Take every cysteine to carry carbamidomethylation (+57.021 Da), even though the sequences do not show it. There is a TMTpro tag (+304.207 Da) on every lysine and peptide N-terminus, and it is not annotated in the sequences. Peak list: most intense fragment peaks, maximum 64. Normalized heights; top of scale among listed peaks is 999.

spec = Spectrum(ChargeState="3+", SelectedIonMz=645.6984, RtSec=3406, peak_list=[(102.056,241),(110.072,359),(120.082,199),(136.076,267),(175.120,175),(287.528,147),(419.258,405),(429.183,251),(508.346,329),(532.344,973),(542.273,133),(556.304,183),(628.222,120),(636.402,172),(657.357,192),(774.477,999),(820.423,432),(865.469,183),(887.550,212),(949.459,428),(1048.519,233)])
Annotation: 102.056 (imm E), 110.072 (imm H), 136.076 (imm Y), 175.120 (y1), 419.258 (b1), 532.344 (b2), 556.304 (y4), 657.357 (y5), 774.477 (b4), 820.423 (y6), 887.550 (b5), 949.459 (y7), 1048.519 (y8)
Rank 1: NLLELVEYTHMLR - very strong
Modifications: only the fixed ones
Calculated monoisotopic mass: 1934.0620 Da
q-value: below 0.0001
Measured neutral mass: 1934.073 Da

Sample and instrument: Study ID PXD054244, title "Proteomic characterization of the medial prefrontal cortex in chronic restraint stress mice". Species: Mus musculus. Conditions of this sample: material: medial prefrontal cortex. The proteins were cleaved with trypsin. Instrument of acquisition: Orbitrap Fusion Lumos.